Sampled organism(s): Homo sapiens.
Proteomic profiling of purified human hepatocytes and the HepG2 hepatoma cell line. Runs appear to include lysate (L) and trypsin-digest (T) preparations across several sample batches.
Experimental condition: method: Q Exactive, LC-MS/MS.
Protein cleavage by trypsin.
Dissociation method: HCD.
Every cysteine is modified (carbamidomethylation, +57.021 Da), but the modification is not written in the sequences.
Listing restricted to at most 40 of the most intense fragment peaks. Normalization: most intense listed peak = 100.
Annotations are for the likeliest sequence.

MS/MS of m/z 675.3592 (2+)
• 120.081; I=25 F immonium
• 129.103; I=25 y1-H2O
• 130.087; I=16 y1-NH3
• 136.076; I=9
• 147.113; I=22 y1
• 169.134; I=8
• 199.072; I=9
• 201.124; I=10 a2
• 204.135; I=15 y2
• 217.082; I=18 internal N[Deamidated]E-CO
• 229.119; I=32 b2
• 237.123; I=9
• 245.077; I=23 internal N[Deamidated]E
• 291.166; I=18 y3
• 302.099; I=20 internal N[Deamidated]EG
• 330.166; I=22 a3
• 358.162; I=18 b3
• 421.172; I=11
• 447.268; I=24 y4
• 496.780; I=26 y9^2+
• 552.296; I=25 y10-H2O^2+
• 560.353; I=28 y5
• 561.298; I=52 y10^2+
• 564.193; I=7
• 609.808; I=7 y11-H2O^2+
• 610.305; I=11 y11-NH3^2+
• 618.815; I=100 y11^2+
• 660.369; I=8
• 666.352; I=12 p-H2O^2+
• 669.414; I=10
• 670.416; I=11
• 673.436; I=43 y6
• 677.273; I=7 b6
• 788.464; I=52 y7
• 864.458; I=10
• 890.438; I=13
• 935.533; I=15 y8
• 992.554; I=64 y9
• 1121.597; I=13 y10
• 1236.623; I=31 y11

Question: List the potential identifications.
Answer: IN[Deamidated]EGFDLLRSGK [0.99]

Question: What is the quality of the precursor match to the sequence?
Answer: Using the theoretical m/z of 675.3566, one obtains an error of +3.8 ppm.

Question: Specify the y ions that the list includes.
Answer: y1, y2, y3, y4, y5, y6, y7, y8, y9, y10 and y11.